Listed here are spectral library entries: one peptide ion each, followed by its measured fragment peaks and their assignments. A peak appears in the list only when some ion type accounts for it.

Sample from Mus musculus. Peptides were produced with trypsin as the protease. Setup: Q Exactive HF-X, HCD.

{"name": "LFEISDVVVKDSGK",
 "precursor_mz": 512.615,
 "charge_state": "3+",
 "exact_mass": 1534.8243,
 "mzs": [120.081, 129.103, 233.165, 261.160, 277.119, 291.167, 302.135, 390.202, 401.203, 406.193, 445.190, 517.279, 573.822, 629.338, 633.357, 711.872, 732.427, 831.496, 946.518, 1033.553, 1146.635],
 "intensities": [999, 200, 708, 185, 226, 158, 74, 70, 56, 103, 42, 190, 107, 112, 250, 45, 259, 75, 100, 271, 43],
 "annotation": ["imm. F", "y1-H2O", "a2", "b2", "int. FE", "y3", "int. SDV", "b3", "int. SDVV", "y4", "int. EISD", "y10++", "y11++", "y12-H2O++", "y6", "y13++", "y7", "y8", "y9", "y10", "y11"]}
P(correct): 99%

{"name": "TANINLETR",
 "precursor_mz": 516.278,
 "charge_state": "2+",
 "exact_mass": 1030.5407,
 "mzs": [74.061, 84.045, 86.097, 87.056, 145.097, 173.092, 175.120, 186.088, 200.140, 228.134, 276.167, 287.135, 372.225, 400.219, 405.210, 507.769, 518.293, 615.313, 632.336, 745.422, 842.438, 859.463, 913.476, 930.500],
 "intensities": [228, 38, 999, 299, 937, 548, 133, 91, 298, 128, 247, 279, 44, 25, 106, 20, 168, 65, 611, 234, 87, 473, 27, 41],
 "annotation": ["a1", "imm. E-H2O", "imm. L/I", "imm. N", "a2", "b2", "y1", "int. AN", "int. NI-CO", "int. NI", "y2", "b3", "a4", "b4", "y3", "p-NH3++", "y4", "y5-NH3", "y5", "y6", "y7-NH3", "y7", "y8-NH3", "y8"]}
P(correct): 99%

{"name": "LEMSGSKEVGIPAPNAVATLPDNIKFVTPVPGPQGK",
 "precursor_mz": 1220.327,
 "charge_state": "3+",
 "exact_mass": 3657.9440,
 "mzs": [283.140, 327.129, 380.192, 382.209, 429.246, 440.213, 451.229, 453.244, 486.266, 550.297, 583.319, 779.443, 791.400, 847.466, 862.395, 880.488, 961.464, 979.565, 1018.485, 1126.627, 1131.570, 1180.657, 1264.693, 1349.752, 1481.853, 1693.925, 1751.906, 1807.008, 1908.065, 1966.037, 1979.106],
 "intensities": [110, 41, 83, 58, 88, 39, 107, 41, 57, 118, 999, 255, 110, 199, 160, 239, 294, 89, 118, 148, 874, 144, 683, 118, 61, 745, 53, 68, 92, 122, 109],
 "annotation": ["int. APN", "int. PDN", "int. PAPN", "int. PNAV", "y4", "int. LPDN", "int. PAPNA", "int. PNAVA", "y5", "int. PAPNAV", "y6", "y8", "b16++", "y16++", "b8", "y9", "b9", "y10", "b10", "y11", "b11", "y23++", "y25++", "y27++", "y14", "y16", "b18", "y17", "y18", "b20", "y19"]}
P(correct): 99%

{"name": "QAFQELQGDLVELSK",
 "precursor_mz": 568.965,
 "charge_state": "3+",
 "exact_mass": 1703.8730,
 "mzs": [120.081, 129.102, 130.086, 147.113, 201.124, 229.118, 234.145, 258.108, 276.134, 286.140, 330.141, 342.203, 347.171, 347.228, 405.177, 457.220, 458.204, 475.230, 476.276, 575.340, 586.261, 587.250, 604.272, 688.425, 699.347, 717.359, 860.473, 970.511, 971.504, 988.529, 1000.437, 1017.463],
 "intensities": [817, 469, 151, 282, 231, 233, 455, 283, 302, 216, 126, 180, 406, 408, 218, 261, 226, 272, 599, 610, 527, 520, 777, 320, 152, 141, 999, 66, 385, 210, 31, 48],
 "annotation": ["imm. F", "y1-H2O", "y1-NH3", "y1", "int. LS", "int. DL", "y2", "int. QE", "int. FQ", "int. GDL", "b3-NH3", "int. LVE", "b3", "y3", "int. FQE", "b4-H2O", "b4-NH3", "b4", "y4", "y5", "b5-H2O", "b5-NH3", "b5", "y6", "b6-H2O", "b6", "y8", "y9-H2O", "y9-NH3", "y9", "b9-NH3", "b9"]}
P(correct): 98%